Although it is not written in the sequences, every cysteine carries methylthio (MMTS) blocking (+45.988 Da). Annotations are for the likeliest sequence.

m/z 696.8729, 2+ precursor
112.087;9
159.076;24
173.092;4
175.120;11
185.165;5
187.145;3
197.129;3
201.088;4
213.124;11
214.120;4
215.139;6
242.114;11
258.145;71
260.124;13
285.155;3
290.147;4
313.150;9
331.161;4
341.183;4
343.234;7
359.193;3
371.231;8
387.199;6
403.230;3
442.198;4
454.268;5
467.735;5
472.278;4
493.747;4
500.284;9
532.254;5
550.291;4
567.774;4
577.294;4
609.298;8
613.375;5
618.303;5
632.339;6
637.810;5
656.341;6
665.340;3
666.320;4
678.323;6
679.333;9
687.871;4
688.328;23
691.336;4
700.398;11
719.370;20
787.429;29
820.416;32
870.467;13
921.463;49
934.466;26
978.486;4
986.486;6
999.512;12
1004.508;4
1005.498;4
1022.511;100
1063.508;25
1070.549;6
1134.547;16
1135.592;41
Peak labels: 175.120 = y1, 290.147 = y2, 403.230 = y3, 632.339 = y5, 719.370 = y6, 820.416 = y7, 921.463 = y8, 1022.511 = y9, 1135.592 = y10, 159.076 = b2, 258.145 = b3, 371.231 = b4, 472.278 = b5, 1004.508 = y9-H2O, 454.268 = b5-H2O, 343.234 = a4, 687.871 = prec-H2O 2+, 187.145 = internal-IT-CO, 197.129 = internal-IT-H2O, 215.139 = internal-IT, 112.087 = Imm-R-NH3
Top hit: TGVITTTSTQLDR 99%
PTMs: none
Molecular formula: C57H101N17O23
Monoisotopic mass: 1391.7256 Da
Precursor mass error: +4.0 ppm
Protein match: Desmocollin 2 (Dsc2, D3ZJR7)
Residues: 301-313
Measured neutral mass: 1391.731 Da

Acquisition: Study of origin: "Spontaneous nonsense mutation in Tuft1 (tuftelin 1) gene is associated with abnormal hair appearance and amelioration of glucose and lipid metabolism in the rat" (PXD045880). The sample was taken from Rattus norvegicus. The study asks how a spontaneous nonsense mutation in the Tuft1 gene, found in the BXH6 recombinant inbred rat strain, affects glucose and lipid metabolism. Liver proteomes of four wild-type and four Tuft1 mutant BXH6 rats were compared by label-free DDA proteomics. Sample conditions: strain: BXH6 recombinant inbred; material: liver; genotype: Tuft1 nonsense mutant. The enzyme used for digestion was trypsin. MS instrument: Orbitrap Exploris 480 | fragmentation: HCD.